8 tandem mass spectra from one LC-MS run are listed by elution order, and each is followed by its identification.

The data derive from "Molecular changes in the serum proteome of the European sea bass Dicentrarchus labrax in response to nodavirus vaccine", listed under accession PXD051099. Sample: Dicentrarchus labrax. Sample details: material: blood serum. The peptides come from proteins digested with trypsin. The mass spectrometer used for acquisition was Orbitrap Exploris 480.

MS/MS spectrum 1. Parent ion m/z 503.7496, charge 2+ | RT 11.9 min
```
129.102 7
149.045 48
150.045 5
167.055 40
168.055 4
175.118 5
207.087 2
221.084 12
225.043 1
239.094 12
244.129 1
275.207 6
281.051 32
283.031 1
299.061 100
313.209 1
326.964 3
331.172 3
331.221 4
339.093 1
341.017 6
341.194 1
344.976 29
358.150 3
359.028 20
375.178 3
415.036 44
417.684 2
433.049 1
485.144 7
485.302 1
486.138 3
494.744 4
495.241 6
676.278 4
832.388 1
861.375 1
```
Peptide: KEESSDRR (confidence 90%)
Modifications: none
Matched intensity: 7%
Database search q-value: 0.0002
Species: Dicentrarchus labrax
Neutral mass: 1005.485 Da
Annotation:
```
129.102 7 ?
149.045 48 ?
150.045 5 ?
167.055 40 ?
168.055 4 ?
175.118 5 y1
207.087 2 ?
221.084 12 ?
225.043 1 ?
239.094 12 ?
244.129 1 ?
275.207 6 ?
281.051 32 ?
283.031 1 ?
299.061 100 ?
313.209 1 y2-H2O
326.964 3 ?
331.172 3 ?
331.221 4 y2
339.093 1 ?
341.017 6 ?
341.194 1 ?
344.976 29 ?
358.150 3 ?
359.028 20 ?
375.178 3 y6++
415.036 44 ?
417.684 2 ?
433.049 1 ?
485.144 7 ?
485.302 1 ?
486.138 3 ?
494.744 4 parent-H2O++
495.241 6 parent-NH3++
676.278 4 b6
832.388 1 b7
861.375 1 y7-NH3
```

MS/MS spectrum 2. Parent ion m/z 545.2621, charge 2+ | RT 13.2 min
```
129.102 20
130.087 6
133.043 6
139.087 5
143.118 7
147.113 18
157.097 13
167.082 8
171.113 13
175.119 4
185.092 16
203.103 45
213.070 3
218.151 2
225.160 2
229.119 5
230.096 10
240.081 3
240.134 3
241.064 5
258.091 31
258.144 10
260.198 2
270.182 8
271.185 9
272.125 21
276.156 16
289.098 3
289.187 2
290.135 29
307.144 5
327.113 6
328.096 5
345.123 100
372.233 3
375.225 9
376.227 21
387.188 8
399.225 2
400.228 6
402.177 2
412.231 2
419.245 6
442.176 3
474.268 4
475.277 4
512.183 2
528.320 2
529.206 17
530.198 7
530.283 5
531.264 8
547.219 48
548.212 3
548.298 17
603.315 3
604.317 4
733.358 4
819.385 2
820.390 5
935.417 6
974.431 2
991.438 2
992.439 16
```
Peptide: VGDSEQGQAAK (confidence 90%)
Modifications: none
Matched intensity: 14%
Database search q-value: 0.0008
Species: Dicentrarchus labrax
Neutral mass: 1088.510 Da
Annotation:
```
129.102 20 a2
130.087 6 y1-NH3
133.043 6 ?
139.087 5 b2-H2O
143.118 7 ?
147.113 18 y1
157.097 13 b2
167.082 8 ?
171.113 13 ?
175.119 4 ?
185.092 16 ?
203.103 45 ?
213.070 3 ?
218.151 2 y2
225.160 2 ?
229.119 5 ?
230.096 10 ?
240.081 3 ?
240.134 3 ?
241.064 5 ?
258.091 31 ?
258.144 10 ?
260.198 2 ?
270.182 8 ?
271.185 9 ?
272.125 21 b3
276.156 16 ?
289.098 3 ?
289.187 2 y3
290.135 29 ?
307.144 5 ?
327.113 6 ?
328.096 5 ?
345.123 100 ?
372.233 3 ?
375.225 9 ?
376.227 21 ?
387.188 8 ?
399.225 2 ?
400.228 6 ?
402.177 2 ?
412.231 2 ?
419.245 6 ?
442.176 3 ?
474.268 4 y5
475.277 4 ?
512.183 2 ?
528.320 2 ?
529.206 17 ?
530.198 7 ?
530.283 5 ?
531.264 8 ?
547.219 48 ?
548.212 3 ?
548.298 17 ?
603.315 3 ?
604.317 4 ?
733.358 4 ?
819.385 2 ?
820.390 5 ?
935.417 6 ?
974.431 2 ?
991.438 2 ?
992.439 16 ?
```

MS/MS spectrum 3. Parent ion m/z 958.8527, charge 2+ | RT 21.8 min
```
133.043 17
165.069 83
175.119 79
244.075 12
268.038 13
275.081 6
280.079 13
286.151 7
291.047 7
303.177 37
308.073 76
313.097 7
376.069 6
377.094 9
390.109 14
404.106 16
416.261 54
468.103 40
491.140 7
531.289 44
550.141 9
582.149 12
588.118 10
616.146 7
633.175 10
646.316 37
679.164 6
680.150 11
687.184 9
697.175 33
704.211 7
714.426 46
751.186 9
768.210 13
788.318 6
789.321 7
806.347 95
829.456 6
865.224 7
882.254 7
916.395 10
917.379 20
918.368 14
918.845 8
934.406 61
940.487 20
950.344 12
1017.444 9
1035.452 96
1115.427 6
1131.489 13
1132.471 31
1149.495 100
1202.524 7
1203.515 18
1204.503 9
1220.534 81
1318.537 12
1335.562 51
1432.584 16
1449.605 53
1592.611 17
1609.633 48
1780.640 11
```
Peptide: M[Oxidation]C[Carbamidomethyl]C[Carbamidomethyl]NDANTQC[Carbamidomethyl]DDLQR (confidence 99%)
Modifications: oxidation on M1, carbamidomethylation on C2, carbamidomethylation on C3 and carbamidomethylation on C10
Matched intensity: 83%
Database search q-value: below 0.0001
Species: Dicentrarchus labrax
Neutral mass: 1915.691 Da
Annotation:
```
133.043 17 Imm-C(cam)
165.069 83 ?
175.119 79 y1
244.075 12 b2-CH4SO
268.038 13 ?
275.081 6 int. C[Carbamidomethyl]N
280.079 13 a2
286.151 7 y2-NH3
291.047 7 ?
303.177 37 y2
308.073 76 b2
313.097 7 ?
376.069 6 ?
377.094 9 ?
390.109 14 int. C[Carbamidomethyl]ND
404.106 16 b3-CH4SO
416.261 54 y3
468.103 40 b3
491.140 7 ?
531.289 44 y4
550.141 9 int. C[Carbamidomethyl]C[Carbamidomethyl]ND
582.149 12 b4
588.118 10 ?
616.146 7 ?
633.175 10 b5-CH4SO
646.316 37 y5
679.164 6 b5-H2O
680.150 11 b5-NH3
687.184 9 ?
697.175 33 b5
704.211 7 b6-CH4SO
714.426 46 ?
751.186 9 b6-NH3
768.210 13 b6
788.318 6 ?
789.321 7 y6-NH3
806.347 95 y6
829.456 6 ?
865.224 7 b7-NH3
882.254 7 b7
916.395 10 y7-H2O
917.379 20 y7-NH3
918.368 14 ?
918.845 8 ?
934.406 61 y7
940.487 20 ?
950.344 12 parent-NH3++
1017.444 9 y8-H2O
1035.452 96 y8
1115.427 6 ?
1131.489 13 y9-H2O
1132.471 31 y9-NH3
1149.495 100 y9
1202.524 7 y10-H2O
1203.515 18 y10-NH3
1204.503 9 ?
1220.534 81 y10
1318.537 12 y11-NH3
1335.562 51 y11
1432.584 16 y12-NH3
1449.605 53 y12
1592.611 17 y13-NH3
1609.633 48 y13
1780.640 11 ?
```

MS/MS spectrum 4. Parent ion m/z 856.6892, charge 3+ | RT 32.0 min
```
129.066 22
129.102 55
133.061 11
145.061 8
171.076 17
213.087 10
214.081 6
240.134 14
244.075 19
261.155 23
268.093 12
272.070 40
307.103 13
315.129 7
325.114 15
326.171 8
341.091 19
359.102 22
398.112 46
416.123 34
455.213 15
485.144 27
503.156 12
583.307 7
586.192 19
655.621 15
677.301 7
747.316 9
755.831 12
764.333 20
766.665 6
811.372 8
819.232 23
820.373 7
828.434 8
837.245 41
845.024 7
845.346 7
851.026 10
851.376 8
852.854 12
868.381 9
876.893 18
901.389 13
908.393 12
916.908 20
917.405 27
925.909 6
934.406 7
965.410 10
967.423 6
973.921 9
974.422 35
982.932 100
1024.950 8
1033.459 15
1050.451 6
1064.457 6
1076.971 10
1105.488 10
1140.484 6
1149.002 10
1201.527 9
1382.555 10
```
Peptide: [Gln->pyro-Glu]-QC[Carbamidomethyl]SGSTPDLEKSC[Carbamidomethyl]SFHSC[Carbamidomethyl]QQKN (confidence 99%)
Modifications: cyclisation to pyroglutamate on the N-terminus, carbamidomethylation on C2, carbamidomethylation on C13 and carbamidomethylation on C18
Matched intensity: 60%
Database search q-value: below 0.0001
Neutral mass: 2567.046 Da
Annotation:
```
129.066 22 ?
129.102 55 ?
133.061 11 y1
145.061 8 int. SG
171.076 17 ?
213.087 10 int. PD
214.081 6 ?
240.134 14 ?
244.075 19 a2
261.155 23 y2
268.093 12 ?
272.070 40 b2
307.103 13 ?
315.129 7 ?
325.114 15 ?
326.171 8 int. PDL
341.091 19 b3-H2O
359.102 22 b3
398.112 46 b4-H2O
416.123 34 b4
455.213 15 int. PDLE
485.144 27 b5-H2O
503.156 12 b5
583.307 7 int. PDLEK
586.192 19 b6-H2O
655.621 15 ?
677.301 7 y5
747.316 9 y6-NH3
755.831 12 y12++
764.333 20 y6
766.665 6 ?
811.372 8 ?
819.232 23 ?
820.373 7 ?
828.434 8 ?
837.245 41 ?
845.024 7 ?
845.346 7 ?
851.026 10 ?
851.376 8 ?
852.854 12 ?
868.381 9 y14-NH3++
876.893 18 y14++
901.389 13 y7
908.393 12 ?
916.908 20 ?
917.405 27 ?
925.909 6 ?
934.406 7 y15++
965.410 10 ?
967.423 6 ?
973.921 9 y16-H2O++
974.422 35 y16-NH3++
982.932 100 y16++
1024.950 8 y17-NH3++
1033.459 15 y17++
1050.451 6 ?
1064.457 6 ?
1076.971 10 y18++
1105.488 10 y19++
1140.484 6 y20-NH3++
1149.002 10 y20++
1201.527 9 ?
1382.555 10 y11
```

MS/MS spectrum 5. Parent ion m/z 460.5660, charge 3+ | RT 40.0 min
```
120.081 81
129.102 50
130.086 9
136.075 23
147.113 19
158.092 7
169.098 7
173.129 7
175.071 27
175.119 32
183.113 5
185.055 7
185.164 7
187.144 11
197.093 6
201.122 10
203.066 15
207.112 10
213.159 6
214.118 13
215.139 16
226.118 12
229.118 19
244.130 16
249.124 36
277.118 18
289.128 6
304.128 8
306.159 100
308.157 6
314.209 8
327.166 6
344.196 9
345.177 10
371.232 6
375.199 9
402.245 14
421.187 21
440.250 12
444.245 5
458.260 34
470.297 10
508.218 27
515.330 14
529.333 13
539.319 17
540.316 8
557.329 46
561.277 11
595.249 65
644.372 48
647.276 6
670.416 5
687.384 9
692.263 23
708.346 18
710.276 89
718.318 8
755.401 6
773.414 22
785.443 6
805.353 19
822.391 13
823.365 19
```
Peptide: DKTLVLDSSDMR (confidence 99%)
Modifications: none
Matched intensity: 58%
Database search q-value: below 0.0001
Species: Dicentrarchus labrax
Neutral mass: 1378.676 Da
Annotation:
```
120.081 81 ?
129.102 50 ?
130.086 9 ?
136.075 23 ?
147.113 19 ?
158.092 7 y1-NH3
169.098 7 ?
173.129 7 ?
175.071 27 int. SS
175.119 32 y1
183.113 5 ?
185.055 7 int. DS-H2O
185.164 7 int. LV-CO
187.144 11 int. TL-CO
197.093 6 ?
201.122 10 int. LD-CO
203.066 15 int. DS
207.112 10 ?
213.159 6 int. LV
214.118 13 ?
215.139 16 int. TL
226.118 12 b2-H2O
229.118 19 int. LD
244.130 16 b2
249.124 36 ?
277.118 18 ?
289.128 6 ?
304.128 8 ?
306.159 100 y2
308.157 6 ?
314.209 8 int. TLV
327.166 6 b3-H2O
344.196 9 ?
345.177 10 b3
371.232 6 ?
375.199 9 ?
402.245 14 ?
421.187 21 y3
440.250 12 b4-H2O
444.245 5 ?
458.260 34 b4
470.297 10 ?
508.218 27 y4
515.330 14 ?
529.333 13 a5
539.319 17 b5-H2O
540.316 8 ?
557.329 46 b5
561.277 11 ?
595.249 65 y5
644.372 48 ?
647.276 6 ?
670.416 5 b6
687.384 9 ?
692.263 23 y6-H2O
708.346 18 ?
710.276 89 y6
718.318 8 ?
755.401 6 ?
773.414 22 ?
785.443 6 b7
805.353 19 y7-H2O
822.391 13 ?
823.365 19 y7
```
Probable second peptide in the scan: FEEILNR, 2+, precursor 460.74. Ions: b2 277.118, y3 402.245, y4 515.330, y5 644.372, y6 773.414

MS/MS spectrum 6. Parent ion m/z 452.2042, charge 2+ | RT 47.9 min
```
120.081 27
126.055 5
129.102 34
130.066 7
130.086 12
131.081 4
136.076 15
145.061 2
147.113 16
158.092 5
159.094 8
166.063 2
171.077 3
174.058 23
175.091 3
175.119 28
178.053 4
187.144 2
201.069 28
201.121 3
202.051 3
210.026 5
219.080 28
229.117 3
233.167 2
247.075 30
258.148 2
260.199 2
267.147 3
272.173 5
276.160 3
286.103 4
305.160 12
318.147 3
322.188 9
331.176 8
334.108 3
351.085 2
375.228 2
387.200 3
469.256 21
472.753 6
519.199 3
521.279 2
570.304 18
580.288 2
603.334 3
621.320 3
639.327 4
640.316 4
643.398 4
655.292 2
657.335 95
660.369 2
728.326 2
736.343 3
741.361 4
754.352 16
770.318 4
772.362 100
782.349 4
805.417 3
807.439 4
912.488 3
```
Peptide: MDSTFFR (confidence 99%)
Modifications: none
Matched intensity: 59%
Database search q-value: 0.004
Species: Dicentrarchus labrax
Neutral mass: 902.394 Da
Annotation:
```
120.081 27 Imm-F
126.055 5 ?
129.102 34 ?
130.066 7 ?
130.086 12 ?
131.081 4 ?
136.076 15 ?
145.061 2 ?
147.113 16 ?
158.092 5 y1-NH3
159.094 8 ?
166.063 2 ?
171.077 3 ?
174.058 23 ?
175.091 3 ?
175.119 28 y1
178.053 4 ?
187.144 2 ?
201.069 28 ?
201.121 3 ?
202.051 3 ?
210.026 5 ?
219.080 28 a2
229.117 3 ?
233.167 2 ?
247.075 30 b2
258.148 2 ?
260.199 2 ?
267.147 3 ?
272.173 5 ?
276.160 3 ?
286.103 4 ?
305.160 12 y2-NH3
318.147 3 ?
322.188 9 y2
331.176 8 ?
334.108 3 b3
351.085 2 ?
375.228 2 ?
387.200 3 ?
469.256 21 y3
472.753 6 ?
519.199 3 ?
521.279 2 ?
570.304 18 y4
580.288 2 ?
603.334 3 ?
621.320 3 ?
639.327 4 y5-H2O
640.316 4 ?
643.398 4 ?
655.292 2 ?
657.335 95 y5
660.369 2 ?
728.326 2 ?
736.343 3 ?
741.361 4 ?
754.352 16 y6-H2O
770.318 4 ?
772.362 100 y6
782.349 4 ?
805.417 3 ?
807.439 4 ?
912.488 3 ?
```

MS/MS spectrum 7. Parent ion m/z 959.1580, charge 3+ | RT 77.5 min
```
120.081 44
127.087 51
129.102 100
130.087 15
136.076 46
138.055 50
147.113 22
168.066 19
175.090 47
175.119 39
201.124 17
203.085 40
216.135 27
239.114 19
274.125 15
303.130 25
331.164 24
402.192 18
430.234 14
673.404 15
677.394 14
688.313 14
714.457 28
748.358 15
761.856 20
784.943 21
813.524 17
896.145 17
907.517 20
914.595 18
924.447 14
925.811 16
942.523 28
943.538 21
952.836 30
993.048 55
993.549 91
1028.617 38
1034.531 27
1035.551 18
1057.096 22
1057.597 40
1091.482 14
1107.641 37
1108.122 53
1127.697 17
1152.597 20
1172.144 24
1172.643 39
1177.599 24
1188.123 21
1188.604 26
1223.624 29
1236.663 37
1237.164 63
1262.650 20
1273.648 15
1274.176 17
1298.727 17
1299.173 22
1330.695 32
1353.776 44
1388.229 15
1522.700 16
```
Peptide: SKDVAAQQREDM[Oxidation]FPEVNTVALILER (confidence 99%)
Modifications: oxidation on M12
Matched intensity: 26%
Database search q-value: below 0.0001
Species: Dicentrarchus labrax
Neutral mass: 2874.452 Da
Annotation:
```
120.081 44 Imm-F
127.087 51 ?
129.102 100 ?
130.087 15 ?
136.076 46 ?
138.055 50 ?
147.113 22 ?
168.066 19 ?
175.090 47 ?
175.119 39 y1
201.124 17 ?
203.085 40 ?
216.135 27 b2
239.114 19 ?
274.125 15 ?
303.130 25 ?
331.164 24 b3
402.192 18 ?
430.234 14 b4
673.404 15 ?
677.394 14 y12++
688.313 14 b12++
714.457 28 y6
748.358 15 ?
761.856 20 b13++
784.943 21 ?
813.524 17 y7
896.145 17 ?
907.517 20 ?
914.595 18 ?
924.447 14 b16++
925.811 16 ?
942.523 28 ?
943.538 21 ?
952.836 30 ?
993.048 55 ?
993.549 91 ?
1028.617 38 y9
1034.531 27 ?
1035.551 18 ?
1057.096 22 ?
1057.597 40 ?
1091.482 14 ?
1107.641 37 ?
1108.122 53 ?
1127.697 17 y10
1152.597 20 y19++
1172.144 24 ?
1172.643 39 ?
1177.599 24 ?
1188.123 21 y20++
1188.604 26 ?
1223.624 29 y21++
1236.663 37 ?
1237.164 63 ?
1262.650 20 ?
1273.648 15 ?
1274.176 17 ?
1298.727 17 ?
1299.173 22 ?
1330.695 32 y23++
1353.776 44 y12
1388.229 15 ?
1522.700 16 b13
```

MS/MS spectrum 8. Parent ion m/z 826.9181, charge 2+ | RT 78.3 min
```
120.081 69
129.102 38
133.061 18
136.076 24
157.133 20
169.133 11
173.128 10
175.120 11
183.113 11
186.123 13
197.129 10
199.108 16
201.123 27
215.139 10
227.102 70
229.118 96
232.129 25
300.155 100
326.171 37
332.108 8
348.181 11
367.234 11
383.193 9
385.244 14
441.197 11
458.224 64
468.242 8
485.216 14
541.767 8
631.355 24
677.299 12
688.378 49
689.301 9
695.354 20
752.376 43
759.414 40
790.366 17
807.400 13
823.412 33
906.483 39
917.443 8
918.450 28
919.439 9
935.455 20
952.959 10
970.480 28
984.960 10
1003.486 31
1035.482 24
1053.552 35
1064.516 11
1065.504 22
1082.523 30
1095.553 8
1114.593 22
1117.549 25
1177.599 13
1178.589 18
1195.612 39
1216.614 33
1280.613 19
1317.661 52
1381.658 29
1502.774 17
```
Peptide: QHLGEEIQFLPEVN (confidence 90%)
Modifications: none
Matched intensity: 36%
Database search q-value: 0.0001
Species: Dicentrarchus labrax
Neutral mass: 1651.822 Da
Annotation:
```
120.081 69 Imm-F
129.102 38 ?
133.061 18 y1
136.076 24 ?
157.133 20 ?
169.133 11 ?
173.128 10 ?
175.120 11 ?
183.113 11 ?
186.123 13 ?
197.129 10 ?
199.108 16 ?
201.123 27 ?
215.139 10 ?
227.102 70 ?
229.118 96 ?
232.129 25 y2
300.155 100 int. LGE
326.171 37 int. PEV
332.108 8 ?
348.181 11 ?
367.234 11 ?
383.193 9 ?
385.244 14 ?
441.197 11 y4-NH3
458.224 64 y4
468.242 8 ?
485.216 14 ?
541.767 8 b9++
631.355 24 ?
677.299 12 ?
688.378 49 ?
689.301 9 ?
695.354 20 ?
752.376 43 b13-NH3++
759.414 40 ?
790.366 17 b7-NH3
807.400 13 b7
823.412 33 ?
906.483 39 ?
917.443 8 b8-H2O
918.450 28 ?
919.439 9 ?
935.455 20 b8
952.959 10 ?
970.480 28 ?
984.960 10 ?
1003.486 31 ?
1035.482 24 ?
1053.552 35 ?
1064.516 11 b9-H2O
1065.504 22 b9-NH3
1082.523 30 b9
1095.553 8 ?
1114.593 22 ?
1117.549 25 ?
1177.599 13 b10-H2O
1178.589 18 b10-NH3
1195.612 39 b10
1216.614 33 ?
1280.613 19 ?
1317.661 52 ?
1381.658 29 ?
1502.774 17 b13-H2O
```